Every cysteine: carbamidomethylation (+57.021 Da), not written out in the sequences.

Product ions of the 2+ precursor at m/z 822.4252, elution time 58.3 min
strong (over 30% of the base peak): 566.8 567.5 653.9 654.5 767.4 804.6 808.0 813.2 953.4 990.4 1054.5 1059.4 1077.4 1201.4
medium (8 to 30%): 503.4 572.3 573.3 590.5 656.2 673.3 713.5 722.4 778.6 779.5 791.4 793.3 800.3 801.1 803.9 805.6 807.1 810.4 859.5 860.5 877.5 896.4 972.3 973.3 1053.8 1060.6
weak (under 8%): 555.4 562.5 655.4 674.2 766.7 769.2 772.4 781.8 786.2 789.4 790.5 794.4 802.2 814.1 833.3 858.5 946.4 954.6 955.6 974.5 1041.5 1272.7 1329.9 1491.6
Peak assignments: 567.5 (y5), 654.5 (y6), 767.4 (y7), 896.4 (y8), 953.4 (y9), 1054.5 (y10), 1201.4 (y11), 1272.7 (y12), 722.4 (y14++), 590.5 (b6), 877.5 (b9), 990.4 (b10), 1077.4 (b11), 1491.6 (b15), 713.5 (y14-H2O++), 572.3 (b6-H2O), 573.3 (b6-NH3), 673.3 (b7-H2O), 859.5 (b9-H2O), 972.3 (b10-H2O), 1059.4 (b11-H2O), 813.2 (prec-H2O++), 655.4 (y6 13C), 973.3 (b10-H2O 13C), 1060.6 (b11-H2O 13C)
Sequence: VTNGAFTGEISPGM[Oxidation]IK[Label:13C(6)]
Certainty: 90%
Alternative assignments: VTNGAFTGEISP[Oxidation]GMIK[Label:13C(6)] 10%
Theoretical neutral mass: 1642.8332 Da; Bond coverage: 10 of 15; Protein: Triosephosphate isomerase (Tpi1, P17751); Species: Mus musculus; Residues whose order the peaks leave open: V1-T2, N3-G4, P12-I15

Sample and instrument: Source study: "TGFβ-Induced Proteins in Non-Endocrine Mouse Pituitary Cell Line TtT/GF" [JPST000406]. The origin of the sample is Mus musculus. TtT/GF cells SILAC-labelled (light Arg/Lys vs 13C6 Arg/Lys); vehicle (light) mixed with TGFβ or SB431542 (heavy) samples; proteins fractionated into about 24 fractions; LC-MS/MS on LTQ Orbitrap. Sample conditions: strain: TtT/GF; material: cultured cells; silac mix: vehicle (light) and TGFβ (heavy); fraction: fraction 13. Cleavage enzyme: trypsin. Data acquired on LTQ Orbitrap. Low-resolution MS/MS; allow 0.5 m/z on fragment masses.